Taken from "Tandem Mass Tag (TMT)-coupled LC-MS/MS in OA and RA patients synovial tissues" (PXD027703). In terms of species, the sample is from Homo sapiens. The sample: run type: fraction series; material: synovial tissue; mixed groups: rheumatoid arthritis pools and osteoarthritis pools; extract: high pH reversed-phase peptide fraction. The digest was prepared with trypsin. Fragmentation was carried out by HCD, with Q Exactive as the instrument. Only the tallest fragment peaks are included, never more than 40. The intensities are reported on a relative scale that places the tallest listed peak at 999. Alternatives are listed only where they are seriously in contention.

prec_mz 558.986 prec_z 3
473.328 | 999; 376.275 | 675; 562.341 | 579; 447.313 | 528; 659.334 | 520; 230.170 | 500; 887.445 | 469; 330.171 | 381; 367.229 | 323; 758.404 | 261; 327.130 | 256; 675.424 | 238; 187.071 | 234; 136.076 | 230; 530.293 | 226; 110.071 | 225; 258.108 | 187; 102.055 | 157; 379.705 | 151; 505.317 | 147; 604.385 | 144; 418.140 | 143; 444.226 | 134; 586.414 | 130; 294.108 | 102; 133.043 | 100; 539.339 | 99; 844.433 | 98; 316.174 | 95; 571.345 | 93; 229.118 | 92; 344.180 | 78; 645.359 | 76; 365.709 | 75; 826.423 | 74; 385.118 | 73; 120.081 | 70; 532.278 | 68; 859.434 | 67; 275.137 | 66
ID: (tmt)-HYEVEILDAK(tmt)
Est. probability: 0.99
PTMs: a TMT 6/10/11-plex tag on the N-terminus and a TMT 6/10/11-plex tag on K10
Monoisotopic mass: 1673.9394 Da
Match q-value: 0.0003
Measured neutral mass: 1673.936 Da
Stretches of unproven order: none
Matched peaks:
y1 376.275
y2 447.313
y3 562.341
y4 675.424
b1 367.229
b2 530.293
b3 659.334
b3^2 330.171
b4 758.404
b4^2 379.705
b5 887.445
b5^2 444.226
internal-DA 187.071
internal-EV 229.118
Imm-E 102.055
Imm-H 110.071
Imm-Y 136.076
tag ion 230.170